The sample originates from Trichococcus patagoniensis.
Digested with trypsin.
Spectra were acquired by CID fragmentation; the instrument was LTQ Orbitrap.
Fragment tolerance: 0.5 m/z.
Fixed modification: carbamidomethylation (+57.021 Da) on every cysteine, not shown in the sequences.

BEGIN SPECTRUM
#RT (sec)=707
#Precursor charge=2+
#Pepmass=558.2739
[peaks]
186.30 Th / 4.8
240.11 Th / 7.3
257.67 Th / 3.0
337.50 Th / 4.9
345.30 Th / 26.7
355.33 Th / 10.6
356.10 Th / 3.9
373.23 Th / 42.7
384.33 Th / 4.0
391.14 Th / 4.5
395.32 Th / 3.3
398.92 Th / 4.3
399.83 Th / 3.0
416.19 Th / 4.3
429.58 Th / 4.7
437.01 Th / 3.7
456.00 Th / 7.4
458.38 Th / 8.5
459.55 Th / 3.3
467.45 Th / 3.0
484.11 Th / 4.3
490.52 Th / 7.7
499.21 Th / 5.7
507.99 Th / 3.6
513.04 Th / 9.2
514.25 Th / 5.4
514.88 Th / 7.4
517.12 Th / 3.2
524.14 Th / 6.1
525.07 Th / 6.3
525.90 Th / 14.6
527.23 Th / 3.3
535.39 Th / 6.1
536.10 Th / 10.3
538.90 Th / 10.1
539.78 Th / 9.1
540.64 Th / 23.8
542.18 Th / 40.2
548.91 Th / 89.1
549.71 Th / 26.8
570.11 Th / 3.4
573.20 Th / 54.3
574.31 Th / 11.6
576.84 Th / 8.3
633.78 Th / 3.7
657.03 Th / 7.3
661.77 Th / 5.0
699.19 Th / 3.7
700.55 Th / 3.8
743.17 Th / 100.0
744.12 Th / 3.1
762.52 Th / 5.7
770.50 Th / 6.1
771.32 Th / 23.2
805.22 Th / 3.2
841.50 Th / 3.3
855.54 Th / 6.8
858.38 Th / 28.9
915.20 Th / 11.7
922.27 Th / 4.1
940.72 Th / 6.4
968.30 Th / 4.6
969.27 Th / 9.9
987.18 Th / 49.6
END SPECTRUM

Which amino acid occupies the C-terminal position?
R (arginine).

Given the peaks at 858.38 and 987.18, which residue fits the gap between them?
Subtraction gives 128.80, which matches the residue mass of glutamate (E) (129.04).

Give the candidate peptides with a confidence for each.
KEDPEGDLGR (0.99)

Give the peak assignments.
240.11 (b(2)-H2O); 345.30 (y(3)); 355.33 (b(3)-H2O); 373.23 (b(3)); 499.21 (y(5)-H2O); 517.12 (y(5)); 548.91 (p-H2O++); 743.17 (y(7)); 744.12 (y(7) isotope); 771.32 (b(7)); 858.38 (y(8)); 969.27 (y(9)-H2O); 987.18 (y(9))

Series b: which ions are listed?
b3 and b7.